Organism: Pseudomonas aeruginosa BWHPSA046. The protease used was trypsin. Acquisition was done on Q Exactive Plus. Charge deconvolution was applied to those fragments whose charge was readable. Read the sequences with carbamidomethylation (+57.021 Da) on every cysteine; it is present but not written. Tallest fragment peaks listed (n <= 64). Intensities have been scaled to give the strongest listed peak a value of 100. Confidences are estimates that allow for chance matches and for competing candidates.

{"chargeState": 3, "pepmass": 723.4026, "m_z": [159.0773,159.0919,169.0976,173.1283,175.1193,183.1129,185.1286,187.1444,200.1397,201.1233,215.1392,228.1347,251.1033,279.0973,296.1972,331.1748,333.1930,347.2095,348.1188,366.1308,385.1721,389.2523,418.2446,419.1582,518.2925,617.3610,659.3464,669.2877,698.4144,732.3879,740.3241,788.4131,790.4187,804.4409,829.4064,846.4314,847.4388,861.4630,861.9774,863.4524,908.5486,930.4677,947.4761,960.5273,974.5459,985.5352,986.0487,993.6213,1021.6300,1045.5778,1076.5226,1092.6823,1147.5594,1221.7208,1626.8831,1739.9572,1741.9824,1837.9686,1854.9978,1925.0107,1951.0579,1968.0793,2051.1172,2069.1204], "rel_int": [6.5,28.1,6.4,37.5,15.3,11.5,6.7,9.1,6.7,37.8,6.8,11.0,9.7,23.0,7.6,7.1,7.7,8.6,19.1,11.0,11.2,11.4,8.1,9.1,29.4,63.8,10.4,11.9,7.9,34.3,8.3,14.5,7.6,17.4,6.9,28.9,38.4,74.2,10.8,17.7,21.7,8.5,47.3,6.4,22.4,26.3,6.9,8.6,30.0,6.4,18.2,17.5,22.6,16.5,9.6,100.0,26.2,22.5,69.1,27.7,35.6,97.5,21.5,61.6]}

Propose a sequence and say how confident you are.
VTLDLRPLLAETNDVEITR, near certain, 99%

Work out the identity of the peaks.
173.1283 = a2 | 175.1193 = y1 | 183.1129 = b2-H2O | 185.1286 = internal LA | 187.1444 = internal TL-CO | 201.1233 = b2 | 215.1392 = internal TL | 296.1972 = b3-H2O | 389.2523 = y3 | 518.2925 = y4 | 617.3610 = y5 | 698.4144 = b6 | 732.3879 = y6 | 829.4064 = y7-NH3 | 846.4314 = y7 | 861.9774 = y15-NH3++ | 908.5486 = b8 | 947.4761 = y8 | 1021.6300 = b9 | 1076.5226 = y9 | 1092.6823 = b10 | 1147.5594 = y10 | 1221.7208 = b11 | 1626.8831 = y14 | 1739.9572 = y15 | 1837.9686 = y16-NH3 | 1854.9978 = y16 | 1951.0579 = y17-NH3 | 1968.0793 = y17 | 2051.1172 = y18-H2O | 2069.1204 = y18

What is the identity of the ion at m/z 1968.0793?
The peak at m/z 1968.0793 comes from y17, that is, the last 17 residues (LDLRPLLAETNDVEITR), charge 1+.

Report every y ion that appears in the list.
y1, y3, y4, y5, y6, y7, y8, y9, y10, y14, y15, y16, y17 and y18.

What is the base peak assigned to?
You are looking at y15 at m/z 1739.9572, which corresponds to the last 15 residues (LRPLLAETNDVEITR), charge 1+.

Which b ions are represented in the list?
b2, b6, b8, b9, b10 and b11.